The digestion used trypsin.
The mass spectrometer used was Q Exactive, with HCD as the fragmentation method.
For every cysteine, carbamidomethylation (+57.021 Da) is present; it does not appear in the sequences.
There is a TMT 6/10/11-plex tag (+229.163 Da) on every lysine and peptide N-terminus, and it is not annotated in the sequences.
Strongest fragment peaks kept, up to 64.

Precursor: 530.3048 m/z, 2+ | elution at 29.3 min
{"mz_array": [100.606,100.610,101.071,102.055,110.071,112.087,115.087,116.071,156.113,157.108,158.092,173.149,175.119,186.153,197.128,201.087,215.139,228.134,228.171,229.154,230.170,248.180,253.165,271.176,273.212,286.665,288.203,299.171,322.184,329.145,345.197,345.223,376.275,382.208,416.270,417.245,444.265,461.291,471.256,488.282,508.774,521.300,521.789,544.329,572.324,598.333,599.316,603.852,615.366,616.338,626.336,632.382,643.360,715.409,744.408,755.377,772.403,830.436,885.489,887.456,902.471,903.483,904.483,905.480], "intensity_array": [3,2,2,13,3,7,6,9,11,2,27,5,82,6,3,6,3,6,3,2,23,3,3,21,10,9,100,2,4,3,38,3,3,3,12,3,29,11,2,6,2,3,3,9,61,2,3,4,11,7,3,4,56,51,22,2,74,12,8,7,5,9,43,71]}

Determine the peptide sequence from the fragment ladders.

In neutral form, the 2+ precursor at m/z 530.3048 has a mass of 1058.595 Da.

y series, C-terminal residue first, counted from water plus a proton (19.018):
y1 175.119: +156.101 = R
y2 288.203: +113.084 = L/I
y3 417.245: +129.042 = E
y4 488.282: +71.037 = A
y5 616.338: +128.056 = Q
y6 715.409: +99.071 = V
End of the y ladder to MH+: 344.19 = D with the terminal +229.16

b series from the N-terminal end, starting value H+ (1.007):
b1 345.197: +344.190 = D with the terminal +229.16
b2 444.265: +99.068 = V
b3 572.324: +128.059 = Q
b4 643.360: +71.036 = A
b5 772.403: +129.043 = E
b6 885.489: +113.086 = L/I
MH+ minus water minus the last b ion: 156.10 = R

Assigned peptide DVQAELR, theoretical mass 1058.592 Da. The masses do not tell L from I, so that choice is not read from the ladders.

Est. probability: 99%
Identified fragments:
- 175.119: y1 +R
- 288.203: y2 +L
- 417.245: y3 +E
- 488.282: y4 +A
- 616.338: y5 +Q
- 715.409: y6 +V
- 345.197: b1 +D
- 444.265: b2 +V
- 572.324: b3 +Q
- 643.360: b4 +A
- 772.403: b5 +E
- 885.489: b6 +L
- 157.108: y1-H2O
- 158.092: y1-NH3
- 271.176: y2-NH3
- 471.256: y4-NH3
- 598.333: y5-H2O
- 599.316: y5-NH3
- 626.336: b4-NH3
- 755.377: b5-NH3
- 416.270: a2
- 544.329: a3
- 615.366: a4
- 744.408: a5
- 521.300: precursor-H2O^2+
- 521.789: precursor-NH3^2+
- 201.087: internal-AE
- 228.134: internal-VQ
- 299.171: internal-VQA
- 329.145: internal-QAE
- 101.071: Q immonium
- 102.055: E immonium
- 112.087: R-NH3 immonium
- 230.170: intact tag